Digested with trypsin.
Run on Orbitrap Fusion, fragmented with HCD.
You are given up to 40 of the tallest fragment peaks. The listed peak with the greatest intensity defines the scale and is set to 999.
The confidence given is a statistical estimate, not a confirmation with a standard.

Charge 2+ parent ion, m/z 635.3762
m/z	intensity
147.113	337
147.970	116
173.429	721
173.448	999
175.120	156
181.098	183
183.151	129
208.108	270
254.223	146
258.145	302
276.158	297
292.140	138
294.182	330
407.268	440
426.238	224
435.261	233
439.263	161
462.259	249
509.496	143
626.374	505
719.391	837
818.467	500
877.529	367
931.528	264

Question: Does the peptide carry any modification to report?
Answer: No modification to report.

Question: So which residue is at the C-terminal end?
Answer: The residue is lysine (K).

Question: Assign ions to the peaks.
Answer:
ion	m/z
y(1)	147.113
y(2)	276.158
y(4)	462.259
y(7)	719.391
y(8)	818.467
y(2)-H2O	258.145
b(2)-H2O	208.108
b(4)-NH3	435.261
b(9)-H2O	877.529
precursor-H2O++	626.374

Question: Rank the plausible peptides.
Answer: QPILVGTVSVEK (prob. 99%)

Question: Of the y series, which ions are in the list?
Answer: y1, y2, y4, y7 and y8.

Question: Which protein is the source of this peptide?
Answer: Protein translocase subunit SecA 2 (secA2, Q183M9), residues 429 to 440.

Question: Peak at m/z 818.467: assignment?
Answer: The peak at m/z 818.467 comes from y(8), that is, the last 8 residues (VGTVSVEK), charge 1+.

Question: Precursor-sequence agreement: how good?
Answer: The calculated m/z comes out at 635.3743, for an error of +3.0 ppm.